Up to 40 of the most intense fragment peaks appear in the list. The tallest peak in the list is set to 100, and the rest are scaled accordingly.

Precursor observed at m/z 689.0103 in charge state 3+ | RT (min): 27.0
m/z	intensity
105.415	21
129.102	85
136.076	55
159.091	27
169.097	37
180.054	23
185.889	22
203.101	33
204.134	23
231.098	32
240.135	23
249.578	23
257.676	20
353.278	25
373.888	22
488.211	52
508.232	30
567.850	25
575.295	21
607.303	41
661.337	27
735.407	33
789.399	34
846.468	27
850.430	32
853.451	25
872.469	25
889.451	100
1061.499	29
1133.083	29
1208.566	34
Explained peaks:
immonium W 159.091
a2 203.101
b2 231.098
y4 508.232
y5 607.303
y11 2+ 661.337
y6 735.407
y13 2+ 789.399
y7 850.430
y14 2+ 853.451
Possible identities: {"TEEKQQLTAWDKVMMAR": "99%"}
Mods: none
Formula: C88H145N25O28S2
Monoisotopic mass: 2064.0132 Da
Precursor mass error: -2.0 ppm
Cleavages seen: 8 of 16
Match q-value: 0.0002
Protein match: Acetyl-coenzyme A carboxylase carboxyl transferase subunit alpha (accA, A0A4P9C453)
Protein's organism: Eubacterium maltosivorans
Residues whose order the peaks leave open: T1-E2, L7-W10, M14-R17
Likely interfering peptide: PAFGDPFAGNVER/2 at m/z 688.83, with b2 169.097, b5 488.211, y8 889.451, y10 1061.499, y11 1208.566

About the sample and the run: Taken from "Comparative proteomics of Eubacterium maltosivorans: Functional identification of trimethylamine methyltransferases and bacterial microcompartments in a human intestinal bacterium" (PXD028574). Biological source: Eubacterium maltosivorans. Proteins were proteolysed with trypsin. The instrument in this experiment was Orbitrap Exploris 480; ions were fragmented by HCD.